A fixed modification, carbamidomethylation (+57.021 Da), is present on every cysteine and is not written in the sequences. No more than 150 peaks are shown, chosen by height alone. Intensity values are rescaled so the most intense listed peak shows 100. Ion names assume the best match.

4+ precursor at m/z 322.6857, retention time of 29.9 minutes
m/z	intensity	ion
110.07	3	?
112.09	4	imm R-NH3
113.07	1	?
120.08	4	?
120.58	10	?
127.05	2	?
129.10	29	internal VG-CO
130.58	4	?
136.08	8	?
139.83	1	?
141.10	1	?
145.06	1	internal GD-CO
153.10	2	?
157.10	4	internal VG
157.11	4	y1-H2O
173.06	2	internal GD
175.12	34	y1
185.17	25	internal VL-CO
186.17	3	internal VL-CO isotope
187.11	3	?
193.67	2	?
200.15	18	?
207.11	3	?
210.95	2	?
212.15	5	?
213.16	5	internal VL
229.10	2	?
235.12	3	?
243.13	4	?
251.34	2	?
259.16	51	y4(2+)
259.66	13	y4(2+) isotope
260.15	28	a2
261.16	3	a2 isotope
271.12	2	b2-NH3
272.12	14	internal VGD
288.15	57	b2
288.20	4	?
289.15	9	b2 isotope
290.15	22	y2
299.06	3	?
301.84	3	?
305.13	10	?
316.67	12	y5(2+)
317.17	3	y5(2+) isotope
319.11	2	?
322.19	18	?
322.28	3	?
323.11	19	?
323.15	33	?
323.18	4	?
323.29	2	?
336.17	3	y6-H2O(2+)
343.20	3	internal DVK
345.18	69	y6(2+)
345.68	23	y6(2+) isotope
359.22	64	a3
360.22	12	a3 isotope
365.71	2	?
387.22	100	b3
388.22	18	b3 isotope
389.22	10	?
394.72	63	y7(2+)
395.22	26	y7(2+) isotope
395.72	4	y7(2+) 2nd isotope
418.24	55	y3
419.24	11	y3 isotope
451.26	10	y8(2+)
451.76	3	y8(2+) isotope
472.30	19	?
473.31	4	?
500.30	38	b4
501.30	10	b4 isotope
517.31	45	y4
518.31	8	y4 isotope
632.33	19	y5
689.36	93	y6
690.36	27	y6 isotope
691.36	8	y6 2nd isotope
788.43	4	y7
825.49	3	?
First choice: RMVLVGDVKDR (high, 99%)
PTMs: none; Molecular formula: C54H98N18O16S; Theoretical neutral mass: 1286.7129 Da; Error: +0.6 ppm; Explained intensity: 83%; Precursor neutral mass: 1286.714 Da; Order taken from the database: R1-M2

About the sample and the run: The origin of the sample is Homo sapiens. MS/MS fragmentation: HCD.